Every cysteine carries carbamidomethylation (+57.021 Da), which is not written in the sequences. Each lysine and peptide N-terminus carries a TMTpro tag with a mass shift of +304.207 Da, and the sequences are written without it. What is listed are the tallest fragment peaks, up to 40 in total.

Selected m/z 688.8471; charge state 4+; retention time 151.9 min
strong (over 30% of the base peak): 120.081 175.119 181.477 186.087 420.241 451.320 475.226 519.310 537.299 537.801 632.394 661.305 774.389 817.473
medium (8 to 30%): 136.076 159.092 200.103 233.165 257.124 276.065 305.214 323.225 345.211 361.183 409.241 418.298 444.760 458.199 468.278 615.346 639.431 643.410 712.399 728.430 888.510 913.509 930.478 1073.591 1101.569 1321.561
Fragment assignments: 175.119: y_1 | 361.183: y_3 | 475.226: y_4 | 661.305: y_5 | 774.389: y_6 | 930.478: y_8 | 420.241: b_1 | 519.310: b_2 | 632.394: b_3 | 817.473: b_5 | 888.510: b_6 | 1073.591: b_8 | 458.199: y_4-NH3 | 186.087: int GQ | 200.103: int QA | 257.124: int GQA | 276.065: int DC | 120.081: imm F | 159.092: imm W | 305.214: whole tag
Best hit: DVLGQAQGVLFDCDGVLWNGER - 99%
Calculated monoisotopic mass: 2751.3611 Da
Precursor mass error: -0.7 ppm
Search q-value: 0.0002
Protein's organism: Mus musculus
Order not shown by the fragments: G4-Q5, Q7-G8, V9-D14, G15-V16, G20-E21

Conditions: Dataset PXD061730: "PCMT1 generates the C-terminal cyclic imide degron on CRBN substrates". Species in the dataset: Homo sapiens and Mus musculus. Conditions of this sample: run type: fraction series; material: hippocampus; tmt channels: wild type and Crbn knockout mice (4 each); fraction: 10. Digested with trypsin. The measurements used Orbitrap Eclipse as the mass spectrometer and HCD for fragmentation.